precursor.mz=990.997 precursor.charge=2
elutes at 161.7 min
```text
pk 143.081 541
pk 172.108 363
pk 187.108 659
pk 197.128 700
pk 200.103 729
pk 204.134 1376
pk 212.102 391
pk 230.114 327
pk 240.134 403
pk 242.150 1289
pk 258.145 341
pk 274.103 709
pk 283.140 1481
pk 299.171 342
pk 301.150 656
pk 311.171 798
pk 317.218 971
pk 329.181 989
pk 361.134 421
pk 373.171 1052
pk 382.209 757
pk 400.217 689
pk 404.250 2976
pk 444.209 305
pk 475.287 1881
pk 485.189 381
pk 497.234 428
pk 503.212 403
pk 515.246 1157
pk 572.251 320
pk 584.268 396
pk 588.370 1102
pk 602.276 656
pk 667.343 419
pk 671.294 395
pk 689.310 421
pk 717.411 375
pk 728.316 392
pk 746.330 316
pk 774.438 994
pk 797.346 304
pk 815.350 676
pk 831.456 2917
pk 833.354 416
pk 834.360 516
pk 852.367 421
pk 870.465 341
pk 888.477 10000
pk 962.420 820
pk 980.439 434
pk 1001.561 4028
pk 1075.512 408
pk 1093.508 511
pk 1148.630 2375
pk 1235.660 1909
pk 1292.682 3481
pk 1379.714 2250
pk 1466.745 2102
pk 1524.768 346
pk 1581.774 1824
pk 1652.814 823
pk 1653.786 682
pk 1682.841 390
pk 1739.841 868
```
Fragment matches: nothing assigned
Putative peptide: no confident match

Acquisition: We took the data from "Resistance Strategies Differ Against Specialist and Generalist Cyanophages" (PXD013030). The study examines how naturally resistant marine Synechococcus cyanobacteria resist infection by specialist and generalist cyanophages, and whether resistance acts outside the cell (blocking entry) or inside it (arrest during infection). Proteomics was run on cyanobacterial cultures infected with cyanophages, plus an uninfected culture. Experimental condition: organism: Synechococcus; treatment: uninfected. Cleaved with trypsin. Data were collected with HCD fragmentation on Q Exactive.